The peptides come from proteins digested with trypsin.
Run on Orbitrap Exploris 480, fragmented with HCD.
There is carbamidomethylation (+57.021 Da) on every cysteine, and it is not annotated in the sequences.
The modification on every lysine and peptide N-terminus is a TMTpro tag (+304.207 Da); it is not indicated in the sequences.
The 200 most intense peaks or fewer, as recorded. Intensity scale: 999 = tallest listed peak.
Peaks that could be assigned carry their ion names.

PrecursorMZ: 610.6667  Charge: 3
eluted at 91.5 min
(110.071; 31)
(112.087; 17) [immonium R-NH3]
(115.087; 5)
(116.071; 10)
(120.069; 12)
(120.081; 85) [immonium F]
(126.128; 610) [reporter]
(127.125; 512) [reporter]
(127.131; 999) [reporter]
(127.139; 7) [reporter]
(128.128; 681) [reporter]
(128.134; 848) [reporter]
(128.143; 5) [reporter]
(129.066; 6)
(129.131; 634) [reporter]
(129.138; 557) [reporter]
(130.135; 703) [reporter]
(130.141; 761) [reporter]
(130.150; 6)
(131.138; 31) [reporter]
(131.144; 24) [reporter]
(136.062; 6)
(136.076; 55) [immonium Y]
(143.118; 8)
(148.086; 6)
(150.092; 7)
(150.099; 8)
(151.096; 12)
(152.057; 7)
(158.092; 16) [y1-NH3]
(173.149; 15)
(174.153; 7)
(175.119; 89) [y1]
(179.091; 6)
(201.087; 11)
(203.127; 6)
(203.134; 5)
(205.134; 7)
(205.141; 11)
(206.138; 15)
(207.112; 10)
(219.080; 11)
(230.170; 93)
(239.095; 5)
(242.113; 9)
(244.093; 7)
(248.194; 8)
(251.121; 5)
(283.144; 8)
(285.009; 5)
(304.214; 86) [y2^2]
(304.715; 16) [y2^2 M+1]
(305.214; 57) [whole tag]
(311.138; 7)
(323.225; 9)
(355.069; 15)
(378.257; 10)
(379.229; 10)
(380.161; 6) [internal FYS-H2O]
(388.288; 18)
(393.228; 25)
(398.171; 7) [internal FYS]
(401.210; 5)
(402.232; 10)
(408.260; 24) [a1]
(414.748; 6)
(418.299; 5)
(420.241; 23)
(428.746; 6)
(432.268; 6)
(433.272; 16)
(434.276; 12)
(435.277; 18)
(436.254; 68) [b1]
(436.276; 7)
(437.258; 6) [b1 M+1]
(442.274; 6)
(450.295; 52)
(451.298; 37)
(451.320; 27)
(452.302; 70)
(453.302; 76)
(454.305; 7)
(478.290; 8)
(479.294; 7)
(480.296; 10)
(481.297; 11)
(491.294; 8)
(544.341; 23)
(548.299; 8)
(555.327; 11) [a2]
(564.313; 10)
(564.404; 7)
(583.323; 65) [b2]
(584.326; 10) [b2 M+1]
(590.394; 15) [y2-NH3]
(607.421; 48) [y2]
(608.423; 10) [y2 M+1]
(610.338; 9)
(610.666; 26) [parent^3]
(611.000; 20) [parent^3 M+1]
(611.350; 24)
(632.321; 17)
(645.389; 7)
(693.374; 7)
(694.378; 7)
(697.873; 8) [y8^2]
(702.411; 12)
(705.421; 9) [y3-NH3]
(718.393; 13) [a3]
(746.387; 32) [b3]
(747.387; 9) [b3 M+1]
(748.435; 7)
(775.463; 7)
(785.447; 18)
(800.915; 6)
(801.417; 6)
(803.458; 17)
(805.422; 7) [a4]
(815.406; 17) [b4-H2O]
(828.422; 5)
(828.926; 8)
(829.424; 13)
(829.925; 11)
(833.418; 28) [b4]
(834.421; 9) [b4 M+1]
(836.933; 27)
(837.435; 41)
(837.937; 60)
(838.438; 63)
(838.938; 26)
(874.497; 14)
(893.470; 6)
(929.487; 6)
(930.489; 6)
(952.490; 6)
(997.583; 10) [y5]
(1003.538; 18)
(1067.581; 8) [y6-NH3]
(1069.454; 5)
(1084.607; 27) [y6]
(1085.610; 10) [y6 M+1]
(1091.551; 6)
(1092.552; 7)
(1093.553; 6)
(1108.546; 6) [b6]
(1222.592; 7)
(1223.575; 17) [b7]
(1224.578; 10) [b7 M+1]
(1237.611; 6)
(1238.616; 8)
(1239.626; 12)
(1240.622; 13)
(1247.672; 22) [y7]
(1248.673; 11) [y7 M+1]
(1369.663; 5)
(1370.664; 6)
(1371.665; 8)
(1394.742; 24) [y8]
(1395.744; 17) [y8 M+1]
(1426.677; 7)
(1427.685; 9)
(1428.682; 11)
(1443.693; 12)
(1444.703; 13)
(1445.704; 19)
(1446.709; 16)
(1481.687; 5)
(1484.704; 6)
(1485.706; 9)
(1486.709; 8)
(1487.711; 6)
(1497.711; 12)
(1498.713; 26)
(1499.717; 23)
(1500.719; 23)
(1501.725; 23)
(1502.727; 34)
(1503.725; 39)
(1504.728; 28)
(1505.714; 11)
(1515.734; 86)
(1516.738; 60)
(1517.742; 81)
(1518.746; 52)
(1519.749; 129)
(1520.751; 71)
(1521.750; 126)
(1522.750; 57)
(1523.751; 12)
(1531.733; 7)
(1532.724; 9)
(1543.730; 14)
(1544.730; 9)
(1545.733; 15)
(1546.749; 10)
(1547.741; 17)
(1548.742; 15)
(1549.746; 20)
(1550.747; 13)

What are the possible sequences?
MFYSFQDKR
How sure: 99%

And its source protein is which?
Serine/threonine-protein kinase 38-like (STK38L, Q9Y2H1), residues 153 to 161.

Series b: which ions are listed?
b1, b2, b3, b4, b6 and b7.

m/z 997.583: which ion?
m/z 997.583 is identified as y5, representing the last 5 residues (FQDKR), charge 1+.

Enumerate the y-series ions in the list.
y1, y2, y5, y6, y7 and y8.